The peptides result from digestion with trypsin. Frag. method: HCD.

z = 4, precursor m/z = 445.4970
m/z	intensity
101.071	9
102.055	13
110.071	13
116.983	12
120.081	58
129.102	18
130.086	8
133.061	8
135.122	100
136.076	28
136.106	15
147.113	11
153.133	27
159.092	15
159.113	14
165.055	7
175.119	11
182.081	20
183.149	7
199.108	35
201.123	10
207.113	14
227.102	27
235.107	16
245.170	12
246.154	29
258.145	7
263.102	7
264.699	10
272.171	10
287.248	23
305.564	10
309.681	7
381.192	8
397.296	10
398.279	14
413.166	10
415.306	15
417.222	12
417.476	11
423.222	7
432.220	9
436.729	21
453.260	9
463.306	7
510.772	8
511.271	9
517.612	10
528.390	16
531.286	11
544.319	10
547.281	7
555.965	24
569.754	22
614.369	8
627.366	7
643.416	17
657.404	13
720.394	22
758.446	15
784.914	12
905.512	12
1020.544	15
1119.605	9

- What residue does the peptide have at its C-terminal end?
  Lysine (K)

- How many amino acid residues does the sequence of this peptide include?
  A total of 15 residues.

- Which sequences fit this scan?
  {"IPEGEK[+6.0201]VDFDDIQK[+6.0201]K[+6.0201]": "99%"}

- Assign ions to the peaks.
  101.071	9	immonium Q
102.055	13	immonium E
110.071	13	?
116.983	12	?
120.081	58	immonium F
129.102	18	?
130.086	8	?
133.061	8	?
135.122	100	y1-H2O+
136.076	28	?
136.106	15	y1-NH3+
147.113	11	?
153.133	27	y1+
159.092	15	?
159.113	14	?
165.055	7	?
175.119	11	?
182.081	20	?
183.149	7	a2+
199.108	35	?
201.123	10	?
207.113	14	?
227.102	27	?
235.107	16	?
245.170	12	?
246.154	29	?
258.145	7	?
263.102	7	?
264.699	10	y4++
272.171	10	?
287.248	23	y2+
305.564	10	?
309.681	7	?
381.192	8	?
397.296	10	y3-H2O+
398.279	14	y3-NH3+
413.166	10	int. PEGE
415.306	15	y3+
417.222	12	?
417.476	11	?
423.222	7	?
432.220	9	?
436.729	21	?
453.260	9	y7++
463.306	7	?
510.772	8	y8++
511.271	9	b9++
517.612	10	?
528.390	16	y4+
531.286	11	?
544.319	10	?
547.281	7	int. PEGEK[+6.0201]
555.965	24	y14+++
569.754	22	?
614.369	8	?
627.366	7	y10++
643.416	17	y5+
657.404	13	?
720.394	22	y12++
758.446	15	y6+
784.914	12	y13++
905.512	12	y7+
1020.544	15	y8+
1119.605	9	y9+

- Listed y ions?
  y1, y2, y3, y4, y5, y6, y7, y8, y9, y10, y12, y13 and y14.